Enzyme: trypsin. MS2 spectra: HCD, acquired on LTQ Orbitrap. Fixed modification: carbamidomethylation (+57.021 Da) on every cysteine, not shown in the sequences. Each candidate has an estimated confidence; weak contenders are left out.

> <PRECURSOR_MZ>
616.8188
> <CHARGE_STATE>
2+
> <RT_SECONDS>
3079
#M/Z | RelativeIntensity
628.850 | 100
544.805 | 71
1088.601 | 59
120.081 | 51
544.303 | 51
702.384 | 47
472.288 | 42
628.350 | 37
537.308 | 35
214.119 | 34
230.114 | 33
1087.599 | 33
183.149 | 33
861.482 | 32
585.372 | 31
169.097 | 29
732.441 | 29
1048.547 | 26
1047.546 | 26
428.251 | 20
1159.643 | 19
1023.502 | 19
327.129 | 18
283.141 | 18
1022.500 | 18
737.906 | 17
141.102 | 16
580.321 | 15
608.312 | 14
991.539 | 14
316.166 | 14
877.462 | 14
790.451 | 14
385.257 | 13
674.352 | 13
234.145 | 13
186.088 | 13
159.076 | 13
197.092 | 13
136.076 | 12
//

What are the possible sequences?
ANGEEFISPLR (confident)

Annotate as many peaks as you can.
385.257 y3+ +PLR | 472.288 y4+ +S | 585.372 y5+ +I | 732.441 y6+ +F | 861.482 y7+ +E | 1047.546 y9+ +GE | 186.088 b2+ +AN | 120.081 immonium F | 1048.547 y9+ 13C